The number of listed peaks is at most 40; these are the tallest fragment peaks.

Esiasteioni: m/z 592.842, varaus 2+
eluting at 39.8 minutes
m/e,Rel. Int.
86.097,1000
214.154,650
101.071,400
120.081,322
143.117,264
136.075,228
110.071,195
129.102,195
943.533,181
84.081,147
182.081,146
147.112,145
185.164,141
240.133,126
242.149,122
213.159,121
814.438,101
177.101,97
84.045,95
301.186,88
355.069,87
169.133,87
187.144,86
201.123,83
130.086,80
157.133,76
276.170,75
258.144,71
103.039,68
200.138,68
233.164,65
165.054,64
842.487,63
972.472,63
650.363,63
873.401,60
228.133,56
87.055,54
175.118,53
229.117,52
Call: (cam)-ALTGGIAHLFK (35%)
Peak annotations: 84.081 = immonium K-17; 86.097 = immonium L/I; 101.071 = a1; 110.071 = immonium H; 120.081 = immonium F; 129.102 = y1-18; 130.086 = y1-17; 147.112 = y1; 214.154 = a2; 228.133 = internal GGI; 242.149 = b2; 276.170 = y2-18; 842.487 = y8; 943.533 = y9

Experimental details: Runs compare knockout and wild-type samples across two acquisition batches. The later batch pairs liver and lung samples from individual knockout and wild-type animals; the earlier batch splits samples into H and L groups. Experimental condition: genotype: wild type; material: liver. Proteins were proteolysed with trypsin. Precursors were fragmented using HCD.